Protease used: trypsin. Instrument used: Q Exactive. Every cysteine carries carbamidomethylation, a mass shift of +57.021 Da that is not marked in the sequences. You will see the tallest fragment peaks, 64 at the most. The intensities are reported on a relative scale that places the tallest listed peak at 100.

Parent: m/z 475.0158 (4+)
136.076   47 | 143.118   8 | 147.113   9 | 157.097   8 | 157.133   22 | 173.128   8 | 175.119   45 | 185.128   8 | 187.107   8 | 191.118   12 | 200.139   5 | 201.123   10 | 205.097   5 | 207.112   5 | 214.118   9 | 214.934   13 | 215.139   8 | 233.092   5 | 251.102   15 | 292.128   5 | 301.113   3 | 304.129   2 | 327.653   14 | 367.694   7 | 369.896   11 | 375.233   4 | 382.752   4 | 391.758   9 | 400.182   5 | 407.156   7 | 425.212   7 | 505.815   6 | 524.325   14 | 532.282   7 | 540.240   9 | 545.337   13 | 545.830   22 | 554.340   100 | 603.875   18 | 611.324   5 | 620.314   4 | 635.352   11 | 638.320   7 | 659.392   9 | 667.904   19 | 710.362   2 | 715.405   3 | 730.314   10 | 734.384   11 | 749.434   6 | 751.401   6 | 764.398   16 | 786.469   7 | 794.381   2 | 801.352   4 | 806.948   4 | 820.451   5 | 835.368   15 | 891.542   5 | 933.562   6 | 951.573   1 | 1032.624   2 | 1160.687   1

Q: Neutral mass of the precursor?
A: Mass (neutral) 1896.034 Da, computed as (m/z − 1.00728) × 4.

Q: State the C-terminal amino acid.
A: The residue is arginine (R).

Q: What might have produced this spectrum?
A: VGGAN(deam)YQVPVEVRPVRR
Certainty: firm, 99%

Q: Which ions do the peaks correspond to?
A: y(9)++ at 554.340 | imm. Y at 136.076 | y(1)+ at 175.119 | y(9)-NH3++ at 545.830 | y(11)++ at 667.904 | y(10)++ at 603.875 | y(9)-H2O++ at 545.337 | y(9)+++ at 369.896 | b(14)++ at 734.384 | y(6)++ at 391.758 | y(11)-NH3++ at 659.392 | b(3)+ at 214.118 | b(2)+ at 157.097 | N(deam)YQ internal at 407.156 | y(12)++ at 749.434 | y(8)++ at 505.815 | YQ internal at 292.128 | b(5)+ at 400.182 | y(13)++ at 806.948 | GGAN(deam) internal at 301.113

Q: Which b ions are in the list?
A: b2, b3, b5 and b14.

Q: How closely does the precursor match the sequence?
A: The deviation from the calculated m/z of 475.0155 is +0.6 ppm.